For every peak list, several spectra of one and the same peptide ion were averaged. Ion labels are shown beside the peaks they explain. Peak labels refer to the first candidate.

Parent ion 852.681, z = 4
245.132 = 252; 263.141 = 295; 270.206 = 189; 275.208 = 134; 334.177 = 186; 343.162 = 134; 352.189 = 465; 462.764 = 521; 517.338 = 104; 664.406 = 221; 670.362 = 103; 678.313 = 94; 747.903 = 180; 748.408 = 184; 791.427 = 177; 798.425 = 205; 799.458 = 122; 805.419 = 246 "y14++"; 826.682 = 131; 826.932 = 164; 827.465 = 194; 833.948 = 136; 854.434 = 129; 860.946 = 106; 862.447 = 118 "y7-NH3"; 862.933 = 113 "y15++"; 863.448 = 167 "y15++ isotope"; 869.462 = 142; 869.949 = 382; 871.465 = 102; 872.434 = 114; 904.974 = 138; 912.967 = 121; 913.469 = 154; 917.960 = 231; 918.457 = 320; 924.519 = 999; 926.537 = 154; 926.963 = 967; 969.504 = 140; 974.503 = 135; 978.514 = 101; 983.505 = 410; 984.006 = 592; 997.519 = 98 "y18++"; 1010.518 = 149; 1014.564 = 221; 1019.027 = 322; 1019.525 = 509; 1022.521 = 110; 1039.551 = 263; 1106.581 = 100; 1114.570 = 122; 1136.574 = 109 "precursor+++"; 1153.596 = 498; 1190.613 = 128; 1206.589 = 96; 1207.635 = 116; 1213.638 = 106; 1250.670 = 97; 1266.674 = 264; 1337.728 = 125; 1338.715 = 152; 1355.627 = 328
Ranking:
1. VGGVATYRNSN[+0.9840]FFGLVDGLN[+0.9840]FAVQYLGKNER - less likely, 35%
2. VGGVATYRN[+0.9840]SNFFGLVDGLN[+0.9840]FAVQYLGKNER - less likely, 20%
The peaks do not settle the modification site.

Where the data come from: The sample analysed here came from Escherichia coli. Fragmentation used: HCD.